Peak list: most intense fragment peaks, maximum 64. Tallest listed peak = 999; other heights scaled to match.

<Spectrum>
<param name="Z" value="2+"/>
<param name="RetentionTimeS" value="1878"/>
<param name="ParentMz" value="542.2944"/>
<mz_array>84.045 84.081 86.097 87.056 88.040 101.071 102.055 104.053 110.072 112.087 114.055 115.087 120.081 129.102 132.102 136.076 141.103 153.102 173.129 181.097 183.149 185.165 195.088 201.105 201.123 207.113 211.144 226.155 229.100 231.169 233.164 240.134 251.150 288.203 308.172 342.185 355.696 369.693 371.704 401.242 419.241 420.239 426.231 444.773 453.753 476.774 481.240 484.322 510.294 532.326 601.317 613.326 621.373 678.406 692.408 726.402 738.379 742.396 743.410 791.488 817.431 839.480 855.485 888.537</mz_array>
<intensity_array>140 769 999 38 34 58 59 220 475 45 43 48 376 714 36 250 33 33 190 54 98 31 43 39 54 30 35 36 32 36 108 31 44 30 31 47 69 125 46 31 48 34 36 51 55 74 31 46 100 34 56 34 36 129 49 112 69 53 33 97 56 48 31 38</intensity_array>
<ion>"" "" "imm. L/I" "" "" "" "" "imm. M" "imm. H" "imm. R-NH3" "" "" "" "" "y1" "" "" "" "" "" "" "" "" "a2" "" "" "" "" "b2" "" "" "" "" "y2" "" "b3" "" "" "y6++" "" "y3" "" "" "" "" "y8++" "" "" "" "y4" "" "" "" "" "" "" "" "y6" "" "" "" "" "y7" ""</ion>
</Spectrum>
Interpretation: MPLGH(ox)IMRL - 0.50 or MPLGHIM(ox)RL - 0.45 or M(ox)PLGHIMRL - 0.05
Localization is not certain.
Protein match: Prolyl hydroxylase EGLN3 (EGLN3, Q9H6Z9)
Taxon: Homo sapiens
Neutral mass: 1082.574 Da

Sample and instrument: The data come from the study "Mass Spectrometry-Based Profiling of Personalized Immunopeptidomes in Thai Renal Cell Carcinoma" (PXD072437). Organism of origin: Homo sapiens. Experimental condition: material: kidney tumour tissue; clinical group: renal cell carcinoma; extract: HLA class I immunopeptides (W6/32 immunoprecipitation); fraction: 6. The peptides were measured without protease digestion. Which instrument? Q Exactive HF.